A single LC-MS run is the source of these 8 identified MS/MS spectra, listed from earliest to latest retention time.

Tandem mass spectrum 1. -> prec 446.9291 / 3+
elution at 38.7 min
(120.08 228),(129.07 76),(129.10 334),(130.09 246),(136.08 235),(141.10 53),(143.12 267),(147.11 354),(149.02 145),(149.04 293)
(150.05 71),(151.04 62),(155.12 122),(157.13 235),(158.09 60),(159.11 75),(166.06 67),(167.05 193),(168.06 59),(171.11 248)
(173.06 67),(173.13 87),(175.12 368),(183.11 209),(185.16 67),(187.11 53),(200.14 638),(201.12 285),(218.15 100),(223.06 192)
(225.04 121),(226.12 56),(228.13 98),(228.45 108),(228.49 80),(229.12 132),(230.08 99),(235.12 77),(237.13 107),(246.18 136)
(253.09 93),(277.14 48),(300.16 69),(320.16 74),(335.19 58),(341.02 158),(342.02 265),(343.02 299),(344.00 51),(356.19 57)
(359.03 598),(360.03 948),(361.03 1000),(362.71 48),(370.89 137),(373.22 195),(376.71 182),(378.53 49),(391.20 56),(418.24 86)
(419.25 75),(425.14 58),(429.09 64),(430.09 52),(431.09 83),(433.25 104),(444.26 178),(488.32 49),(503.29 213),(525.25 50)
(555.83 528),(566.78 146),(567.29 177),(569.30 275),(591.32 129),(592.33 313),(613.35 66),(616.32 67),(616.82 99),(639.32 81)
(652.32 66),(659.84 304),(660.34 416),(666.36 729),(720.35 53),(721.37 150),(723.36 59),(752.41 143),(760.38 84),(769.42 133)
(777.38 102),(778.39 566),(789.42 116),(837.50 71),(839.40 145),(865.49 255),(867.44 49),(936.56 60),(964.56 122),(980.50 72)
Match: IDPQRQELLVK - 90%
Share of listed intensity explained: 16%
Backbone bonds with an ion: 6 of 10
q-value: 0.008
Measured neutral mass: 1337.765 Da
Residues whose order the peaks leave open: P3-E7
Assigned peaks: [(555.83, "y9^2"), (147.11, "y1"), (129.10, "y1-18"), (592.33, "b5-18"), (201.12, "a2"), (130.09, "y1-17"), (721.37, "b6-17"), (370.89, "y9^3"), (246.18, "y2"), (229.12, "b2"), (980.50, "b8"), (613.35, "y10^2"), (867.44, "b7")]

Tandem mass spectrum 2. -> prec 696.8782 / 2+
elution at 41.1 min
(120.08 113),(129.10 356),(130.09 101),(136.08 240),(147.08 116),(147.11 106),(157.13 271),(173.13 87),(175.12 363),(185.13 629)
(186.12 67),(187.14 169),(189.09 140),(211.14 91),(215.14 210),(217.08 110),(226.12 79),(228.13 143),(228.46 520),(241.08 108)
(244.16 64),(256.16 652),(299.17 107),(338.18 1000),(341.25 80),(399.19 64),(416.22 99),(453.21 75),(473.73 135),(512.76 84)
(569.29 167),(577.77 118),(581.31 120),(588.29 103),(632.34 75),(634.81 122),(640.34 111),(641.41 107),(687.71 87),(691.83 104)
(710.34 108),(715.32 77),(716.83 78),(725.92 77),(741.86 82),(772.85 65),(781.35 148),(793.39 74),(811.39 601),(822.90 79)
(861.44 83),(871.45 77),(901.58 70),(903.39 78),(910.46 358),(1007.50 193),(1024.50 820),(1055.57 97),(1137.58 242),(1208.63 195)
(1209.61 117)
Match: LAALNVTEKDYR - 99%
Share of listed intensity explained: 58%
Backbone bonds with an ion: 11 of 11
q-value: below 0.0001
Measured neutral mass: 1391.742 Da
Residues whose order the peaks leave open: none
Assigned peaks: [(338.18, "y2"), (1024.50, "y8"), (256.16, "b3"), (185.13, "b2"), (811.39, "y6"), (175.12, "y1"), (910.46, "y7"), (157.13, "a2"), (1137.58, "y9"), (136.08, "immonium Y"), (1208.63, "y10"), (569.29, "y9^2"), (228.13, "int LN"), (581.31, "y4"), (640.34, "y11^2"), (710.34, "y5"), (299.17, "int ALN"), (1055.57, "b10"), (512.76, "y8^2"), (453.21, "y3"), (793.39, "y6-18")]

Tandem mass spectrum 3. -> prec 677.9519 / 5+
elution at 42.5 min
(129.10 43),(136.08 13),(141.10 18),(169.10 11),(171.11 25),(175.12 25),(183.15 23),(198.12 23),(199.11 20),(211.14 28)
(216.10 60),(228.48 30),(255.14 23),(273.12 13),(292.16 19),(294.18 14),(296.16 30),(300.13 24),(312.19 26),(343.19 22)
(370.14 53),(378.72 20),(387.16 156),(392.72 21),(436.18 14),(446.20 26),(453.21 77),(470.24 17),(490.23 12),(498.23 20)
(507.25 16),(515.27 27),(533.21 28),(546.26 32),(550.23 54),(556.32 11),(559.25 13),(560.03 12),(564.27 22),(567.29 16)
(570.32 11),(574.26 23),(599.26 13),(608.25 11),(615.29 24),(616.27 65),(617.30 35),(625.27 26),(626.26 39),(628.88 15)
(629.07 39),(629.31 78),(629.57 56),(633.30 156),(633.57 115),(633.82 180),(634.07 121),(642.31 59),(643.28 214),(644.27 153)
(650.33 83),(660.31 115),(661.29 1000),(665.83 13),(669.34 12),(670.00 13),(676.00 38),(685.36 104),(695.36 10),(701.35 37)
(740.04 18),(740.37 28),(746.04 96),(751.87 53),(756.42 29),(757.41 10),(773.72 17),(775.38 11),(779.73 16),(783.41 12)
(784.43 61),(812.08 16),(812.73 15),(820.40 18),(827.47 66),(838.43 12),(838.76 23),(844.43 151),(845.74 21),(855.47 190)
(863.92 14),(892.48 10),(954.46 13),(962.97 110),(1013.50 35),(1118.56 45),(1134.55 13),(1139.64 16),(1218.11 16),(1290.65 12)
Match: LRGTQEVAPPTPLTPTSHTANTSPRPVSGMER - 99%
Share of listed intensity explained: 50%
Backbone bonds with an ion: 16 of 31
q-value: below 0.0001
Measured neutral mass: 3384.723 Da
Residues whose order the peaks leave open: L1-Q5, P12-L13, P15-T16, N21-R25, P26-E31
Assigned peaks: [(661.29, "y6-17"), (855.47, "b8"), (844.43, "y24^3"), (660.31, "y6-18"), (962.97, "y18^2"), (685.36, "b6"), (746.04, "y21^3"), (827.47, "a8"), (784.43, "b7"), (216.10, "int NT"), (642.31, "y18^3"), (751.87, "y14^2"), (1118.56, "y21^2"), (676.00, "y19^3"), (701.35, "y13^2"), (1013.50, "y19^2"), (296.16, "int PPT"), (211.14, "int PL"), (312.19, "int TPL"), (171.11, "int VA"), (175.12, "y1"), (183.15, "int PL-28"), (343.19, "b6^2"), (392.72, "b7^2"), (199.11, "int PT"), (141.10, "int AP-28"), (820.40, "y15^2"), (779.73, "y22^3"), (812.08, "y23^3"), (863.92, "y16^2"), (294.18, "int TPL-18"), (665.83, "y12^2"), (954.46, "y18-17^2"), (169.10, "int AP"), (556.32, "b5"), (775.38, "y7")]

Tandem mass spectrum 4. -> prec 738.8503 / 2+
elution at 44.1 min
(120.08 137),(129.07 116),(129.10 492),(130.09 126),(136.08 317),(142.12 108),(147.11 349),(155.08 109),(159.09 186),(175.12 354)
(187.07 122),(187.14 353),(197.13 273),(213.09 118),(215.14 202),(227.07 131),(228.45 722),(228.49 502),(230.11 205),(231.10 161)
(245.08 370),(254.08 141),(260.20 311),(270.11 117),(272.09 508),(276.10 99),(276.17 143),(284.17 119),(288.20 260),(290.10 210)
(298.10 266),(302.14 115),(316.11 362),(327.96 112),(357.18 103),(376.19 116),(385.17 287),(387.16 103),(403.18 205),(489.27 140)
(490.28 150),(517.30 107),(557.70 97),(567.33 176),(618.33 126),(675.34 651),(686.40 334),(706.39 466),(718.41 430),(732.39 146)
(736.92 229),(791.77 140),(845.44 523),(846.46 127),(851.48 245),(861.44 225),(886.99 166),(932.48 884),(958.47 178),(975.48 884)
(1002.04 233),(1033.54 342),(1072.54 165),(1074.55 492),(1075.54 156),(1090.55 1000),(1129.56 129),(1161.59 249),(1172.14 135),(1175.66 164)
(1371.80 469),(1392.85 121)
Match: EDAAGTSGLGELNSR - 99%
Share of listed intensity explained: 31%
Backbone bonds with an ion: 11 of 14
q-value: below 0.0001
Measured neutral mass: 1475.686 Da
Residues whose order the peaks leave open: E1-D2, G8-L9, N13-S14
Assigned peaks: [(1090.55, "y11"), (932.48, "y9"), (675.34, "y6"), (845.44, "y8"), (245.08, "b2"), (316.11, "b3"), (175.12, "y1"), (1033.54, "y10"), (298.10, "b3-18"), (1161.59, "y12"), (230.11, "int AGT"), (1072.54, "y11-18"), (489.27, "y4"), (227.07, "b2-18"), (618.33, "y5"), (376.19, "y3"), (387.16, "b4")]
Probably mixed in: DSSLVNEQSQITR (2+), giving y2 276.17, b3 290.10, b4 403.18, y7 861.44, y8 975.48, y9 1074.55

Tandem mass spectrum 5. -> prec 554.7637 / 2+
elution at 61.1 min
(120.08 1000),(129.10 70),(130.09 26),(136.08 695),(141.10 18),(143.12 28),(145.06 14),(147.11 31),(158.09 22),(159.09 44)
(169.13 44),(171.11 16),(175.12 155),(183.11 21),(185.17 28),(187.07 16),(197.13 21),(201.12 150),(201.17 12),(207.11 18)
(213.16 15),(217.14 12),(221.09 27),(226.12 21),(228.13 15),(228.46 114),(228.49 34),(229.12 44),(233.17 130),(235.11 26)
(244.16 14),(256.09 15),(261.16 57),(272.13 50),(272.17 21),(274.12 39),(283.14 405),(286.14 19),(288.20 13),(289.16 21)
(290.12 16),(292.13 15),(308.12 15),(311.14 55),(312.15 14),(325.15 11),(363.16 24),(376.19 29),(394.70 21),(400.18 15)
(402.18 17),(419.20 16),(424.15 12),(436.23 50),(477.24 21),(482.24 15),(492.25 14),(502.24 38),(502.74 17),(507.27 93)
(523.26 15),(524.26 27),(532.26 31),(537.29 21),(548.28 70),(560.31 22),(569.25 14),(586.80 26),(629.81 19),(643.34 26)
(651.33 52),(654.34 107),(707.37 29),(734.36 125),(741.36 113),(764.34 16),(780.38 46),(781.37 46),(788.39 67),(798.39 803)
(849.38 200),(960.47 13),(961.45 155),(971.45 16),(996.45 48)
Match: FYGSFAFNR - 99%
Share of listed intensity explained: 65%
Backbone bonds with an ion: 8 of 8
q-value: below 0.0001
Measured neutral mass: 1107.513 Da
Residues whose order the peaks leave open: none
Assigned peaks: [(120.08, "immonium F"), (798.39, "y7"), (136.08, "immonium Y"), (283.14, "a2"), (175.12, "y1"), (961.45, "y8"), (741.36, "y6"), (654.34, "y5"), (507.27, "y4"), (311.14, "b2"), (436.23, "y3"), (272.13, "y2-17"), (780.38, "y7-18"), (274.12, "int GSF-18"), (221.09, "int YG"), (235.11, "int SF"), (363.16, "int GSFA"), (158.09, "y1-17"), (289.16, "y2"), (207.11, "int SF-28"), (290.12, "int YGS-18"), (419.20, "y3-17"), (292.13, "int GSF"), (308.12, "int YGS"), (145.06, "int GS")]
Probably mixed in: LFDWANTSR (2+), giving b2 261.16, b3 376.19, y4 477.24, y5 548.28, y6 734.36, y7 849.38, y8 996.45

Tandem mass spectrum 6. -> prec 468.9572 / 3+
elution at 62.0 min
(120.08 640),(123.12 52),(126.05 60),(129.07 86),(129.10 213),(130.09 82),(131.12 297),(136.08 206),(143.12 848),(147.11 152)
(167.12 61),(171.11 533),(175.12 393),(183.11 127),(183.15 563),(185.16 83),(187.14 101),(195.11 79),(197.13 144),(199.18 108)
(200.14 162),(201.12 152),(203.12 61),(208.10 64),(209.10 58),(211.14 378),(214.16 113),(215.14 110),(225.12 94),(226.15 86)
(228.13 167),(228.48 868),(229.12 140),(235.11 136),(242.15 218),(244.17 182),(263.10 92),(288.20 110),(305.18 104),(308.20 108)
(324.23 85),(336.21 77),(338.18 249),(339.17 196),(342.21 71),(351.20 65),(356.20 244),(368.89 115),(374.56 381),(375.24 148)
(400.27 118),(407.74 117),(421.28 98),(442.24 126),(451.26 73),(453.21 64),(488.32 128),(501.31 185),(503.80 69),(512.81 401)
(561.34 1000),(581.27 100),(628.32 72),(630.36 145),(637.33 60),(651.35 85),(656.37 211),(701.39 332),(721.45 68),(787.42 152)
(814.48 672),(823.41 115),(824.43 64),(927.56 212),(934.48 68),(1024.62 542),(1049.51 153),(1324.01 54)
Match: GILPPILAETPKR - 99%
Share of listed intensity explained: 41%
Backbone bonds with an ion: 10 of 12
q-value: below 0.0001
Measured neutral mass: 1403.850 Da
Residues whose order the peaks leave open: G1-I2, P11-K12
Assigned peaks: [(561.34, "y10^2"), (143.12, "a2"), (814.48, "y7"), (1024.62, "y9"), (171.11, "b2"), (512.81, "y9^2"), (175.12, "y1"), (374.56, "y10^3"), (701.39, "y6"), (927.56, "y8"), (501.31, "y4"), (630.36, "y5"), (400.27, "y3"), (407.74, "y7^2"), (308.20, "int LPP"), (421.28, "int ILPP"), (324.23, "int ILP"), (503.80, "y9-18^2"), (351.20, "y6^2")]

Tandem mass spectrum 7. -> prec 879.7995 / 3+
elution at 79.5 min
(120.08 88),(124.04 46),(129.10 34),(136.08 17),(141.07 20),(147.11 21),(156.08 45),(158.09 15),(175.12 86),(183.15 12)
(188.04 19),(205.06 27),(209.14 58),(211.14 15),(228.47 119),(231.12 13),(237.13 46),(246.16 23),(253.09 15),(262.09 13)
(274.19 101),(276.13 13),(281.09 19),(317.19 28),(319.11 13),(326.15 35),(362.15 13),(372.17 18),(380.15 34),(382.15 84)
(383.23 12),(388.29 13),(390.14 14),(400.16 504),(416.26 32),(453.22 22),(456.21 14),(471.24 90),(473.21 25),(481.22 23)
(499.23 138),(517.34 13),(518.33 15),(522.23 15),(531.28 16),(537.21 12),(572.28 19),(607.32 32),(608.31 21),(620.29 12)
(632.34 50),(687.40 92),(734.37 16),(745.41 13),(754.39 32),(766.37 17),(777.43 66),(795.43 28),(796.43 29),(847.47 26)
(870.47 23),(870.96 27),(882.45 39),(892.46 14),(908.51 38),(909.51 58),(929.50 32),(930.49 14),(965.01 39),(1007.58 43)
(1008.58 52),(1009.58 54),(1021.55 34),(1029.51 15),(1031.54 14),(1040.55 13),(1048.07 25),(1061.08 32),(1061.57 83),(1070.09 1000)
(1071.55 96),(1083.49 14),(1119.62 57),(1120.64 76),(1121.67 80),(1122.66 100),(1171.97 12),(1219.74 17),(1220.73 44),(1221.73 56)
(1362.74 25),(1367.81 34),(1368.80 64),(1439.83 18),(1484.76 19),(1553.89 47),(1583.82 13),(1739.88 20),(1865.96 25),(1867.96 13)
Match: FDHVPLATPNGDVLIRDLNFEVR - 99%
Share of listed intensity explained: 58%
Backbone bonds with an ion: 11 of 22
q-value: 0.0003
Measured neutral mass: 2636.377 Da
Residues whose order the peaks leave open: F1-H3, T8-D12, V13-I15, L18-E21
Assigned peaks: [(1070.09, "y19^2"), (400.16, "b3"), (499.23, "b4"), (274.19, "y2"), (687.40, "y11^2"), (471.24, "a4"), (120.08, "immonium F"), (175.12, "y1"), (382.15, "b3-18"), (1061.57, "y19-17^2"), (777.43, "y6"), (209.14, "int HV-28"), (1119.62, "y20^2"), (237.13, "int HV"), (965.01, "y17^2"), (1021.55, "y18^2"), (929.50, "y16^2"), (1061.08, "y19-18^2"), (795.43, "b15^2"), (870.96, "y15-17^2 13C"), (870.47, "y15-17^2"), (481.22, "b4-18"), (1739.88, "y15-17"), (372.17, "a3"), (253.09, "int DH"), (211.14, "int PL"), (158.09, "y1-17"), (892.46, "y7"), (1031.54, "y8-17"), (183.15, "int PL-28"), (383.23, "int PLAT")]
Probably mixed in: GM[Oxidation]GGAFVLVLYDEIKK (2+), giving y1 147.11, b2 205.06, b3 262.09, b4 319.11, y3 388.29, b5 390.14, y4 517.34, b6 537.21, y7 908.51, y8 1007.58

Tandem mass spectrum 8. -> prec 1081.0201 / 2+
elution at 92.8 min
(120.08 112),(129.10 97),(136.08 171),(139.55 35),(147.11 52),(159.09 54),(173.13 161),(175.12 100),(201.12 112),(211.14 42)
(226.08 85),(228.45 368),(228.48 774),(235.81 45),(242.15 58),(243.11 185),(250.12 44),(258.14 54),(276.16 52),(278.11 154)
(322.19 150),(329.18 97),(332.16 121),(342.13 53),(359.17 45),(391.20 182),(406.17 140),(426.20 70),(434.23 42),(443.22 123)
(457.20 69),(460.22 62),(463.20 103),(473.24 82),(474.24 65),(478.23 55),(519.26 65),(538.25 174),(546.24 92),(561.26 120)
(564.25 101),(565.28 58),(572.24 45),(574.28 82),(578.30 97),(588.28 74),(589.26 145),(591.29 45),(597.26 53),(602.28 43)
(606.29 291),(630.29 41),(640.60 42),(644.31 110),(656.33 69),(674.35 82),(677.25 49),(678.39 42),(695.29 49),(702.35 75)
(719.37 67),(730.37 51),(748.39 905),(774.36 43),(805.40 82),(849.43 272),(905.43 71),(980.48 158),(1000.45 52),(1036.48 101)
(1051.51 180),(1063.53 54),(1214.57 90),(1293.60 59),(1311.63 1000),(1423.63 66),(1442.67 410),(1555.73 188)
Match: SLQNYIMPYAMTPIFDEK - 99%
Share of listed intensity explained: 66%
Backbone bonds with an ion: 14 of 17
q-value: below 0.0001
Measured neutral mass: 2160.026 Da
Residues whose order the peaks leave open: S1-L2, P13-I14, F15-D16
Assigned peaks: [(1311.63, "y11"), (748.39, "y6"), (1442.67, "y12"), (606.29, "b5"), (849.43, "y7"), (1555.73, "y13"), (243.11, "int QN"), (391.20, "int NYI"), (1051.51, "y9"), (538.25, "y4"), (136.08, "immonium Y"), (173.13, "a2"), (980.48, "y8"), (278.11, "int NY"), (589.26, "b5-17"), (406.17, "int QNY"), (443.22, "b4"), (332.16, "int PYA"), (201.12, "b2"), (120.08, "immonium F"), (463.20, "int MPYA"), (564.25, "int PYAMT"), (129.10, "y1-18"), (578.30, "a5"), (329.18, "b3"), (1214.57, "y10"), (473.24, "int PIFD"), (702.35, "b6-17"), (588.28, "b5-18"), (426.20, "b4-17"), (656.33, "y11^2"), (719.37, "b6"), (519.26, "int LQNY"), (1293.60, "y11-18"), (242.15, "int LQ"), (258.14, "y2-18"), (276.16, "y2"), (147.11, "y1"), (730.37, "y6-18"), (250.12, "int NY-28"), (211.14, "int PI")]

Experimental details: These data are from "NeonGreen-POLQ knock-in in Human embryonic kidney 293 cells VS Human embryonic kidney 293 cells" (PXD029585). This sample is of Homo sapiens origin. Experimental condition: strain: HEK-293T; material: nuclear extract; extract: mNeonGreen-Trap immunoprecipitation. Protein digestion was performed with trypsin. Data were collected with HCD fragmentation on Orbitrap Exploris 480.